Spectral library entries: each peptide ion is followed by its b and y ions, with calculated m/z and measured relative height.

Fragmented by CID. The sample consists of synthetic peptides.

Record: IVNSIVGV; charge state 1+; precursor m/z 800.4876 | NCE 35
274.176 <1%> [y3]
327.203 <7%> [b3]
387.260 <1%> [y4]
414.235 <17%> [b4]
474.292 <2%> [y5]
527.319 <78%> [b5]
588.335 <5%> [y6]
626.387 <100%> [b6]
683.409 <30%> [b7]
687.404 <1%> [y7]

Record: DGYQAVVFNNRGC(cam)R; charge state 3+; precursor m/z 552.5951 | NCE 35
173.056 <1%> [b2]
175.119 <1%> [y1]
196.589 <1%> [y3(2+)]
274.640 <1%> [y4(2+)]
331.661 <1%> [y5(2+)]
335.150 <1%> [y2]
336.119 <14%> [b3]
388.683 <8%> [y6(2+)]
392.171 <1%> [y3]
462.217 <25%> [y7(2+)]
464.178 <10%> [b4]
511.751 <41%> [y8(2+)]
535.215 <14%> [b5]
561.285 <41%> [y9(2+)]
596.804 <75%> [y10(2+)]
634.283 <9%> [b6]
660.833 <100%> [y11(2+)]
661.318 <100%> [b12(2+)]
733.352 <6%> [b7]
741.333 <1%> [b13(2+)]
742.365 <11%> [y12(2+)]
770.875 <1%> [y13(2+)]
776.358 <8%> [y6]
880.420 <1%> [b8]
923.426 <1%> [y7]
994.463 <1%> [b9]
1264.607 <1%> [b11]

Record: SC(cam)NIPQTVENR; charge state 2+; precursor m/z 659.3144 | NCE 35
248.070 <12%> [b2]
289.162 <2%> [y2]
362.113 <11%> [b3]
418.204 <10%> [y3]
422.220 <1%> [y7(2+)]
475.197 <34%> [b4]
478.762 <1%> [y8(2+)]
517.273 <3%> [y4]
572.250 <1%> [b5]
618.321 <4%> [y5]
700.308 <2%> [b6]
746.379 <1%> [y6]
801.356 <2%> [b7]
843.432 <100%> [y7]
900.424 <6%> [b8]
956.516 <3%> [y8]
1029.467 <1%> [b9]
1070.559 <6%> [y9]
1143.510 <1%> [b10]
1230.590 <1%> [y10]

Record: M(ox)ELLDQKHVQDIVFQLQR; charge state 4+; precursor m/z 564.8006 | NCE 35
175.119 <2%> [y1]
208.634 <1%> [y3(2+)]
272.664 <3%> [y4(2+)]
277.085 <2%> [b2]
303.178 <12%> [y2]
337.836 <6%> [b8(3+)]
346.198 <21%> [y5(2+)]
390.169 <2%> [b3]
395.732 <13%> [y6(2+)]
413.545 <2%> [b10(3+)]
416.262 <37%> [y3]
451.887 <15%> [b11(3+)]
452.274 <15%> [y7(2+)]
489.582 <24%> [b12(3+)]
503.253 <6%> [b4]
504.288 <5%> [y12(3+)]
506.250 <10%> [b8(2+)]
522.605 <38%> [b13(3+)]
544.320 <43%> [y4]
546.974 <28%> [y13(3+)]
555.784 <31%> [b9(2+)]
571.627 <3%> [b14(3+)]
585.316 <2%> [y14(3+)]
614.314 <28%> [b15(3+)]
618.280 <3%> [b5]
623.011 <3%> [y15(3+)]
623.351 <3%> [y10(2+)]
660.706 <7%> [y16(3+)]
677.327 <6%> [b11(2+)]
691.389 <36%> [y5]
694.694 <2%> [b17(3+)]
703.720 <3%> [y17(3+)]
733.869 <36%> [b12(2+)]
746.339 <17%> [b6]
755.928 <3%> [y12(2+)]
783.403 <100%> [b13(2+)]
790.457 <12%> [y6]
819.957 <2%> [y13(2+)]
856.937 <15%> [b14(2+)]
874.434 <1%> [b7]
877.471 <1%> [y14(2+)]
903.541 <6%> [y7]
920.967 <17%> [b15(2+)]
977.509 <1%> [b16(2+)]
990.555 <1%> [y16(2+)]
1011.493 <1%> [b8]
1018.568 <1%> [y8]
1041.538 <1%> [b17(2+)]

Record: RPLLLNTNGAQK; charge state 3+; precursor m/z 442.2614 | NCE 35
138.089 <1%> [y2(2+)]
147.113 <6%> [y1]
184.126 <2%> [b3(2+)]
202.119 <1%> [y4(2+)]
240.668 <7%> [b4(2+)]
254.161 <8%> [b2]
259.140 <3%> [y5(2+)]
275.171 <2%> [y2]
297.210 <57%> [b5(2+)]
309.664 <14%> [y6(2+)]
346.208 <5%> [y3]
354.232 <35%> [b6(2+)]
366.685 <49%> [y7(2+)]
367.245 <49%> [b3]
403.230 <28%> [y4]
404.756 <36%> [b7(2+)]
423.227 <20%> [y8(2+)]
461.777 <17%> [b8(2+)]
480.329 <100%> [b4]
490.288 <7%> [b9(2+)]
517.273 <36%> [y5]
525.806 <7%> [b10(2+)]
536.311 <6%> [y10(2+)]
584.838 <1%> [y11(2+)]
589.836 <29%> [b11(2+)]
593.413 <59%> [b5]
618.321 <27%> [y6]
707.456 <21%> [b6]
732.363 <31%> [y7]
808.504 <2%> [b7]
845.448 <1%> [y8]
922.547 <1%> [b8]

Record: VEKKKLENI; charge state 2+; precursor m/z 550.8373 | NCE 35
229.118 <11%> [b2]
243.158 <1%> [b4(2+)]
246.145 <5%> [y2]
307.205 <1%> [b5(2+)]
357.213 <4%> [b3]
363.747 <1%> [b6(2+)]
375.187 <1%> [y3]
428.269 <22%> [b7(2+)]
436.782 <100%> [y7(2+)]
485.290 <51%> [b8(2+)]
485.308 <51%> [b4]
488.271 <4%> [y4]
501.303 <12%> [y8(2+)]
613.403 <5%> [b5]
616.366 <18%> [y5]
726.487 <7%> [b6]
744.461 <31%> [y6]
855.530 <19%> [b7]
872.556 <26%> [y7]
969.573 <1%> [b8]
1001.599 <2%> [y8]

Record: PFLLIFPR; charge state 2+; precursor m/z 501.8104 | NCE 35
175.119 <4%> [y1]
245.128 <48%> [b2]
272.172 <13%> [y2]
323.208 <1%> [y5(2+)]
358.213 <51%> [b3]
419.240 <57%> [y3]
453.284 <4%> [y7(2+)]
471.297 <47%> [b4]
532.324 <69%> [y4]
584.381 <31%> [b5]
645.408 <55%> [y5]
731.449 <9%> [b6]
758.492 <100%> [y6]
828.502 <2%> [b7]
905.561 <9%> [y7]